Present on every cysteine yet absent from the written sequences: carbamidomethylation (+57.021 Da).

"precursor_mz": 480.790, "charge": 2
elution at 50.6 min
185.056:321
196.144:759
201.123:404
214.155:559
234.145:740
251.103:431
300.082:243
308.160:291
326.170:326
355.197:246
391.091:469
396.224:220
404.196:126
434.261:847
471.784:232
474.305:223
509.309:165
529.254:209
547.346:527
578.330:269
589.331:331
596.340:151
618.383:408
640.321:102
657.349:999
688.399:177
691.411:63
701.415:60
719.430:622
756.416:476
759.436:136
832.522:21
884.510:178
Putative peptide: QITAISLSK
Estimated confidence: almost certain, 99%
Mods: none
Calculated monoisotopic mass: 959.5651 Da
Share of listed intensity explained: 46%
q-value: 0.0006
Precursor neutral mass: 959.565 Da
Matched peaks:
- y4, 434.26
- y2, 234.15
- y7, 719.43
- a2, 214.16
- y5, 547.35
- y6, 618.38
- int(IS), 201.12
- b3-NH3, 326.17
- precursor-H2O 2+, 471.78
- b4-H2O, 396.22
- b5-H2O, 509.31
- b6-H2O, 596.34
- y7-H2O, 701.42

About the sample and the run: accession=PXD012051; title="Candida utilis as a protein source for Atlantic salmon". The biological source of the sample is Salmo salar. Recorded for this sample: material: blood plasma. Proteins were digested with trypsin. Instrument | Q Exactive.